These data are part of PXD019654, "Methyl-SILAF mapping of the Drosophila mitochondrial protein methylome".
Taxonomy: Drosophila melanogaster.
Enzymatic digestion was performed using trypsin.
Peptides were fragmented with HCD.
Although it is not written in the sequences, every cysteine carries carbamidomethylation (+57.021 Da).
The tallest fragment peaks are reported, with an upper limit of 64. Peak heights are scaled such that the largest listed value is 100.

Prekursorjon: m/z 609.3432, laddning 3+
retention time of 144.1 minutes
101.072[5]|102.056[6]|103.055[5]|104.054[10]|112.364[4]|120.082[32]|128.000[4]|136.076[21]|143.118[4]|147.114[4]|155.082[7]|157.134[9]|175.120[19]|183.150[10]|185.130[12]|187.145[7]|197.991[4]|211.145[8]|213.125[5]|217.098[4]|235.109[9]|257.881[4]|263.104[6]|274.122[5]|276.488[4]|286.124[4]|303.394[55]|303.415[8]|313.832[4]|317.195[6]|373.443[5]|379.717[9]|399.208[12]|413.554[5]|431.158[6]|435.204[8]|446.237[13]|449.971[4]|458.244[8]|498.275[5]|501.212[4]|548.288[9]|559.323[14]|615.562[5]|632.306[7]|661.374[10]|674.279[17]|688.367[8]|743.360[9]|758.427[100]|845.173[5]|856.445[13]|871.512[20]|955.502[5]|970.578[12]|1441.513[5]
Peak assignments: 175.120 y(1); 435.204 y(3); 548.288 y(4); 661.374 y(5); 758.427 y(6); 379.717 y(6)^2; 871.512 y(7); 970.578 y(8); 185.130 b(2); 458.244 b(5); 743.360 b(8); 856.445 b(9); 157.134 a(2); 155.082 internal PG; 183.150 internal LP-CO; 211.145 internal LP; 274.122 internal AMA; 286.124 internal PGM; 399.208 internal PGML; 498.275 internal PGMLV; 102.056 imm E; 104.054 imm M
Proposed sequence: IAMAAPGMLVLPLIMER
Assignment confidence: 99%
Theoretical neutral mass: 1825.0028 Da
Error: +2.7 ppm
Share of listed intensity explained: 50%
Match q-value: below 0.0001
From protein: Sideroflexin-2 (Sfxn2, Q9VVW3)
Location: 234-250
Measured neutral mass: 1825.008 Da